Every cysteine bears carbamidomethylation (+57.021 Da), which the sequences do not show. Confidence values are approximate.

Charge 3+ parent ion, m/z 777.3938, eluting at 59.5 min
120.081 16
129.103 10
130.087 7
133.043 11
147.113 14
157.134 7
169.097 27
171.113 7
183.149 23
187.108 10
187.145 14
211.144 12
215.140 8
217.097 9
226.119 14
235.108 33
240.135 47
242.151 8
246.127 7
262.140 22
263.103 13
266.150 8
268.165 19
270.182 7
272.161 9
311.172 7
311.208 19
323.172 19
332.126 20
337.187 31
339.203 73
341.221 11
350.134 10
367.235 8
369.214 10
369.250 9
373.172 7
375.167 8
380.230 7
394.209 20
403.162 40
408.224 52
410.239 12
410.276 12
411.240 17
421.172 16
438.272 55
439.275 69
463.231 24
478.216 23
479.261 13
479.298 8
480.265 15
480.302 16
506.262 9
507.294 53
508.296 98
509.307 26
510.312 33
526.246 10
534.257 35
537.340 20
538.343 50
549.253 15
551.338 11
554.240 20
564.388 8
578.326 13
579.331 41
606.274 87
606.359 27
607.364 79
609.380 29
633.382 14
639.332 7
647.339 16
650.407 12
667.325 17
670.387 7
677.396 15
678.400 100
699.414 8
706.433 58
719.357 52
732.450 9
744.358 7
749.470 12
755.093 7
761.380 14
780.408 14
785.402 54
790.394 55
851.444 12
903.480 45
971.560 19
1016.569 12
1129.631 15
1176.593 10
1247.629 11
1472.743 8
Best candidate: N[+0.9840]FSAIINPPQACILAIGASEDK 98%
Mods: deamidation on N1
Monoisotopic mass: 2329.1624 Da
Error: -1.2 ppm
Matched intensity: 37%
Cleavages seen: 18 of 21
Protein match: Dihydrolipoyllysine-residue acetyltransferase component of pyruvate dehydrogenase complex, mitochondrial (DLAT, P10515)
Species: Homo sapiens
Residues the ladder does not order: N1-F2, P9-Q10, S19-E20
Assigned peaks: 120.08 (Imm-F), 129.10 (y1-H2O+), 130.09 (y1-NH3+), 133.04 (Imm-C(cam)), 147.11 (y1+), 235.11 (a2+), 242.15 (AIG internal), 262.14 (y2+), 263.10 (b2+), 272.16 (SAI internal), 323.17 (PPQ internal), 332.13 (b3-H2O+), 341.22 (IIN internal), 350.13 (b3+), 373.17 (y3-H2O+), 394.21 (PPQA internal), 403.16 (b4-H2O+), 421.17 (b4+), 438.27 (IINP internal), 478.22 (y4+), 506.26 (a5+), 534.26 (b5+), 549.25 (y5+), 554.24 (PPQAC internal), 606.27 (y6+), 647.34 (b6+), 667.33 (PPQACI internal), 719.36 (y7+), 744.36 (b7-NH3+), 761.38 (b7+), 785.40 (y15++), 790.39 (y8+), 903.48 (y9+), 1016.57 (y10+), 1176.59 (y11+), 1247.63 (y12+), 1472.74 (y14+)

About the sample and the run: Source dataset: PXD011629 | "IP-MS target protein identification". Enzyme: trypsin. Spectra were acquired by HCD fragmentation.